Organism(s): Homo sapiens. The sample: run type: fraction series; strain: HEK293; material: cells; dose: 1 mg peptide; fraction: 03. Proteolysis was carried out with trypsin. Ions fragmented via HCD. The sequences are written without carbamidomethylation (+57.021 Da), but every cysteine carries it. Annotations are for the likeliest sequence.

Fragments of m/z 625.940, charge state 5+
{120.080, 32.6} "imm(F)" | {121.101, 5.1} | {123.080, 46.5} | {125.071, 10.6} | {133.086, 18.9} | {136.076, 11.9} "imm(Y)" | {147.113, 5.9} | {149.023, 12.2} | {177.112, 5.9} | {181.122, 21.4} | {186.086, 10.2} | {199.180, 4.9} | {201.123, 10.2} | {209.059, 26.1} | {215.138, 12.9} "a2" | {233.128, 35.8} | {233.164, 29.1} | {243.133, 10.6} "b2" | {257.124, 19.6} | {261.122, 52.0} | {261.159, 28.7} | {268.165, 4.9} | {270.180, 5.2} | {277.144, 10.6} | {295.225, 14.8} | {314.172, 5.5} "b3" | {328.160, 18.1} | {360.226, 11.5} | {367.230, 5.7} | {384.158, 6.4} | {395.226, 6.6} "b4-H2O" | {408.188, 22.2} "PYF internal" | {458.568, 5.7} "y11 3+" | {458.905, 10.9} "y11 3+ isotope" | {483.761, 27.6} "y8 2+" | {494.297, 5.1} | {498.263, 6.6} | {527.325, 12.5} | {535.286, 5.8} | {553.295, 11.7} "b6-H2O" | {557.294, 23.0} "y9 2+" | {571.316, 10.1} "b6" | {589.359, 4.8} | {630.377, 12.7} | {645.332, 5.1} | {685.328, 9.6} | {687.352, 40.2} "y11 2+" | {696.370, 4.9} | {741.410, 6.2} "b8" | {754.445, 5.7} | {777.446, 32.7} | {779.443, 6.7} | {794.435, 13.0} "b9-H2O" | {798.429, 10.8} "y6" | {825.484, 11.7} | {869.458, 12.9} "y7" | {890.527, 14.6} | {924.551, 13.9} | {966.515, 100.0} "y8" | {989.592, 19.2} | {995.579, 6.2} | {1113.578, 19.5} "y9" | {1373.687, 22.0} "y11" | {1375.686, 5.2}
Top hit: ELAVSALGAIATAAQASLLPYFPAIMEHLR picked at isotope +1, 0.90
PTMs: none
Bonds covered: 9 of 29
From protein: Importin-4 (IPO4, Q8TEX9)
Residues: 498-527
Organism: Homo sapiens
Observed mass: 3124.664 Da (M+1 peak)